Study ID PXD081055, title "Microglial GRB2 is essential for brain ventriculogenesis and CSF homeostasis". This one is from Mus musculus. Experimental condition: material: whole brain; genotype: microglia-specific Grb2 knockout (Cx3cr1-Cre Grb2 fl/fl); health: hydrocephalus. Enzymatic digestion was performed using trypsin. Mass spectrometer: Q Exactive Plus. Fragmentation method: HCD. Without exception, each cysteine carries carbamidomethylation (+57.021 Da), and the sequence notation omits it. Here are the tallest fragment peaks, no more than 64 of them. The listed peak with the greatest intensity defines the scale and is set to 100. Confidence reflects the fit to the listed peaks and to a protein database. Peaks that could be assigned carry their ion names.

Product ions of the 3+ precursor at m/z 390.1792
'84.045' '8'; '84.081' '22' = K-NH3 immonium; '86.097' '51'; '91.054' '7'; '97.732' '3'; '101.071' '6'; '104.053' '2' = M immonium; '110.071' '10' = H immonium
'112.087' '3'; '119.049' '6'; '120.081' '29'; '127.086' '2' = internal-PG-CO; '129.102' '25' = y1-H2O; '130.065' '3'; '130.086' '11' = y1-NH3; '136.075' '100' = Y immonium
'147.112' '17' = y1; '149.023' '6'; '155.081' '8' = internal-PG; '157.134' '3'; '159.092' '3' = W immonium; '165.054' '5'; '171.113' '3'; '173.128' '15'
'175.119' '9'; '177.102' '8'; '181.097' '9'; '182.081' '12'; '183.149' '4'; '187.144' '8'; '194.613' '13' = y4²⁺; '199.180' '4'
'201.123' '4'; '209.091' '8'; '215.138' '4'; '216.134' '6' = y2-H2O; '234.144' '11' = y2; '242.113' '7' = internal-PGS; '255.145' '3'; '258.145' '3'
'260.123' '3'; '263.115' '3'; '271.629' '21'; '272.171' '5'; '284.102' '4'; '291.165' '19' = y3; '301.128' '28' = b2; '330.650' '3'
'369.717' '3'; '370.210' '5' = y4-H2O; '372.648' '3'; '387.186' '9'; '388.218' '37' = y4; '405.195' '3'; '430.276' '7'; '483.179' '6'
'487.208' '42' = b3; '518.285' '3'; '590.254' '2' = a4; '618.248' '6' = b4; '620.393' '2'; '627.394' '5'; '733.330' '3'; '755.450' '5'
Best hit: YHWMYPGSK
Certainty: 99%
Alternative assignments: nothing close
Molecular formula: C56H73N13O13S; Calculated monoisotopic mass: 1167.5172 Da; Matched intensity: 55%; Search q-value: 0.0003; From protein: Neuronal membrane glycoprotein M6-b (Gpm6b, P35803); Protein positions: 32-40; Organism: Mus musculus; Observed mass: 1167.516 Da